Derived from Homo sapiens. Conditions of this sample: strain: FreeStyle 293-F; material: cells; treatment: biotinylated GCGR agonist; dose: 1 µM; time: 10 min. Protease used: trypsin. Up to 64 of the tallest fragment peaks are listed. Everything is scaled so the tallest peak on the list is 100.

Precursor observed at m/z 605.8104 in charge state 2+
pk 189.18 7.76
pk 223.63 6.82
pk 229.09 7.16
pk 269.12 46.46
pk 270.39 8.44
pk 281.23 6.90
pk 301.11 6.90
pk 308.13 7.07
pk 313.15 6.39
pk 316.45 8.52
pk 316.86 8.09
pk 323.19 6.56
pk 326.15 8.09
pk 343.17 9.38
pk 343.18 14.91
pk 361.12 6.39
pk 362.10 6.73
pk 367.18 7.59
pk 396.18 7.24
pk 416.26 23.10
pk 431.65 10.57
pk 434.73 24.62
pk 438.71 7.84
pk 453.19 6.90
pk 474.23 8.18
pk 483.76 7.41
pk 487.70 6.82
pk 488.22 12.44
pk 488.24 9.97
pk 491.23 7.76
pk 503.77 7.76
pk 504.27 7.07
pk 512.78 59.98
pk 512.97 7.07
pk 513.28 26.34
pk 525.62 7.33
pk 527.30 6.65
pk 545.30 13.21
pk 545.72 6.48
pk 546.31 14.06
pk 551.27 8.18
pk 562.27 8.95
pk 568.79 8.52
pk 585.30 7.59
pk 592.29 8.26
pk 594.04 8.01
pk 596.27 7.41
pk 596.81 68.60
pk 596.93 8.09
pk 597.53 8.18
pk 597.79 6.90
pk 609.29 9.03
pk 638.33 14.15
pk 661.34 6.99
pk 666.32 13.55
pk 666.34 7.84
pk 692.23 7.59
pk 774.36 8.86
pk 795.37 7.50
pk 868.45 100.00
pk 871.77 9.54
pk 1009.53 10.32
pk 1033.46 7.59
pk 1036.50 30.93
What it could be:
* (+57.02)-ERPPEEVAAR [medium, 75%]
* E(+57.02)RPPEEVAAR [very low, 15%]
Protein match: MICOS complex subunit MIC60 (IMMT, Q16891) | Location: 196-205 | Species: Homo sapiens | Precursor neutral mass: 1209.606 Da
Fragment matches (first sequence): 416.26: y4 | 545.30: y5 | 868.45: y8 | 434.73: y8^2 | 512.78: y9^2 | 343.17: b2 | 666.32: b5 | 795.37: b6 | 1036.50: b9 | 527.30: y5-H2O | 503.77: y9-H2O^2 | 504.27: y9-NH3^2 | 326.15: b2-NH3 | 438.71: b7-H2O^2 | 474.23: b8-H2O^2 | 638.33: a5 | 596.81: parent-H2O^2